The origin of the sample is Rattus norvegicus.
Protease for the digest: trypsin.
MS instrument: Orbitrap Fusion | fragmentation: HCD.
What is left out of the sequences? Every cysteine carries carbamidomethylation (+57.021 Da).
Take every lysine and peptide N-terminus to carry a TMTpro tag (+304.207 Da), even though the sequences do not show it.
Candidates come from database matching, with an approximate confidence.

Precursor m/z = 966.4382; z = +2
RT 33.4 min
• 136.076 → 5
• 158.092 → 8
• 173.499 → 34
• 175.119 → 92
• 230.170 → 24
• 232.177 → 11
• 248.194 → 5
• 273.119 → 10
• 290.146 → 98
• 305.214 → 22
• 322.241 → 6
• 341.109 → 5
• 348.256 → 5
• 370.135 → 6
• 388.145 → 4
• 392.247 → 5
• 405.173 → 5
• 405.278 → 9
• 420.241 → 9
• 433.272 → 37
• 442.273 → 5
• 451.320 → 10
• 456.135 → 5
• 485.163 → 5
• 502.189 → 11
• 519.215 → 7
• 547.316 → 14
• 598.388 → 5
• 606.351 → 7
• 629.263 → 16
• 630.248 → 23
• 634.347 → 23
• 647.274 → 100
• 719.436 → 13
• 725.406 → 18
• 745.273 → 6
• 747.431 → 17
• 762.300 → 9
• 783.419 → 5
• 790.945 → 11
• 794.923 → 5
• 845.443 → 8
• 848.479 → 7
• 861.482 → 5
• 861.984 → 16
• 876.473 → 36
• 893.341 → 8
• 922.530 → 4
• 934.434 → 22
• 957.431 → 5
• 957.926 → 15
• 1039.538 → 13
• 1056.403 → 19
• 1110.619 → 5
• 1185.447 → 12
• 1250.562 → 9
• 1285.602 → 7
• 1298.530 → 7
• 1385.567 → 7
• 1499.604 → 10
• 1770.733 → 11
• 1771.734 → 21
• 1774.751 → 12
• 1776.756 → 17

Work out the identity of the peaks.
- 175.119: y1 +R
- 290.146: y2 +D
- 405.173: y3 +D
- 519.215: y4 +N
- 647.274: y5 +Q
- 762.300: y6 +D
- 893.341: y7 +M
- 1056.403: y8 +Y
- 1185.447: y9 +E
- 1298.530: y10 +L
- 1385.567: y11 +S
- 1499.604: y12 +N
- 433.272: b1 +Q
- 547.316: b2 +N
- 634.347: b3 +S
- 747.431: b4 +L
- 876.473: b5 +E
- 1039.538: b6 +Y
- 1285.602: b8 +MD
- 158.092: y1-NH3
- 273.119: y2-NH3
- 388.145: y3-NH3
- 502.189: y4-NH3
- 629.263: y5-H2O
- 630.248: y5-NH3
- 745.273: y6-NH3
- 405.278: a1
- 606.351: a3
- 719.436: a4
- 848.479: a5
- 957.431: p-H2O++
- 957.926: p-NH3++
- 136.076: imm(Y)
- 305.214: cleaved tag

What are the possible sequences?
QNSLEYMDQNDDR [very high]

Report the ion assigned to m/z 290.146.
Peak at m/z 290.146, assigned y2: the last 2 residues (DR), charge 1+.

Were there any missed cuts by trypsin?
No, none.

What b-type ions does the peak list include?
b1, b2, b3, b4, b5, b6 and b8.